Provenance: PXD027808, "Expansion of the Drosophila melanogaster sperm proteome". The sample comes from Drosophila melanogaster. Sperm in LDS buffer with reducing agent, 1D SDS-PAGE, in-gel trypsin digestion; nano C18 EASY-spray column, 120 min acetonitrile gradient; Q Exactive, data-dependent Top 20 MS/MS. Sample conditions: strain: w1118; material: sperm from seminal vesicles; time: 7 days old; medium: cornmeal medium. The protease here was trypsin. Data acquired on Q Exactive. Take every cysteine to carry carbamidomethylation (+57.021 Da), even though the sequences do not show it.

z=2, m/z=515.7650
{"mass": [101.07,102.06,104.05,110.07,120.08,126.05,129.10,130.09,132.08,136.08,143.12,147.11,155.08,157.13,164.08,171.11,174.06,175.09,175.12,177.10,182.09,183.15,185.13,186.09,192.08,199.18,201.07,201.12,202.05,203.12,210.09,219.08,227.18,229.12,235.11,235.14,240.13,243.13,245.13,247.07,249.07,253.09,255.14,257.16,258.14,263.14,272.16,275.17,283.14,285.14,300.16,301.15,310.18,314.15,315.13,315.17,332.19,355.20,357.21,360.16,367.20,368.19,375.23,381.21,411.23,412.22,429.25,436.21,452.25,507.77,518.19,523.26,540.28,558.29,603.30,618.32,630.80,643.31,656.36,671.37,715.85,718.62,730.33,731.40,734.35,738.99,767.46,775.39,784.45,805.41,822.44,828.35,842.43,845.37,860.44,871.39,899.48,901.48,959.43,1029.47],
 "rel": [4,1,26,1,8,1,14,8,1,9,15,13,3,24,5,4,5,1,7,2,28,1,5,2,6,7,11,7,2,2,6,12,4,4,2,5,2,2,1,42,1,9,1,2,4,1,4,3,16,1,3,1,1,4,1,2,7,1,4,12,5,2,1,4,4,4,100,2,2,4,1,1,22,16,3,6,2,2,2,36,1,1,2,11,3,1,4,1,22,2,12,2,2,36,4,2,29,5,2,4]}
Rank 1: MDILEPGQK
Confidence: 99%
Elemental formula: C44H75N11O15S
Theoretical neutral mass: 1029.5165 Da
Precursor mass error: -1.0 ppm
Bonds covered: 8 of 8
Measured neutral mass: 1029.515 Da
Residues whose order the peaks leave open: none
Fragment ions: y1 = 147.11, y2 = 275.17, y3 = 332.19, y4 = 429.25, y5 = 558.29, y6 = 671.37, y7 = 784.45, y8 = 899.48, b2 = 247.07, b3 = 360.16, y1-H2O = 129.10, y1-NH3 = 130.09, y2-H2O = 257.16, y2-NH3 = 258.14, y3-NH3 = 315.17, y4-H2O = 411.23, y4-NH3 = 412.22, y5-H2O = 540.28, a2 = 219.08, PG internal = 155.08, GQ internal = 186.09, IL-CO internal = 199.18, DI-CO internal = 201.12, IL internal = 227.18, DI internal = 229.12, LE internal = 243.13, PGQ internal = 283.14, imm Q = 101.07, imm E = 102.06, imm M = 104.05